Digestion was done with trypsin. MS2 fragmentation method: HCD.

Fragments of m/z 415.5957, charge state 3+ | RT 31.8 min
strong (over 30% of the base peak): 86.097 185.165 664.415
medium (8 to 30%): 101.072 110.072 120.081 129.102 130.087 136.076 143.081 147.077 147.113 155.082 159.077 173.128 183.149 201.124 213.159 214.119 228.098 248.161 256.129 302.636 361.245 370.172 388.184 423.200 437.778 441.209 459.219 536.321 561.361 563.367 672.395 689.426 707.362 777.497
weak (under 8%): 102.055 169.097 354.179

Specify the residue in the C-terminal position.
K, that is, lysine.

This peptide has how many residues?
A total of 11 residues.

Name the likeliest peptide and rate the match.
LVTGPLTFIRK
Conf.: 0.99
Could also be: none found

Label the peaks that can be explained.
86.097 [L/I immonium] | 120.081 [F immonium] | 129.102 [y1-H2O] | 130.087 [y1-NH3] | 147.113 [y1] | 155.082 [internal GP] | 159.077 [internal TG] | 173.128 [internal VT-CO] | 185.165 [a2] | 201.124 [internal VT] | 213.159 [b2] | 256.129 [internal TGP] | 437.778 [y7 2+] | 563.367 [y4] | 664.415 [y5] | 777.497 [y6]

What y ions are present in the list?
y1, y4, y5, y6 and y7.

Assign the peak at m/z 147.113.
What appears at m/z 147.113 is y1, namely the last residue (K), charge 1+.

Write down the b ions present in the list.
b2.

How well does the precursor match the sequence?
Referenced to the computed m/z of 415.5957, the error is 0.0 ppm.